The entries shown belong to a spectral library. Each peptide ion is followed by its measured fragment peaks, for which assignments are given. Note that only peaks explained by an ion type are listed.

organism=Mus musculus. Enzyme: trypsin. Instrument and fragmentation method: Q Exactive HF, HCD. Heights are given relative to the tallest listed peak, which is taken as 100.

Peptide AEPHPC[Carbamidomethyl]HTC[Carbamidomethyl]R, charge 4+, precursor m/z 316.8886
110.072 100 H immonium
112.087 7 R-NH3 immonium
157.109 4 y1-H2O
158.092 10 y1-NH3
173.092 17 a2
175.119 50 y1
201.087 7 b2
335.149 6 y2
415.673 4 y6 2+
436.198 13 y3
573.257 15 y4
733.288 6 y5
ID confidence: 99%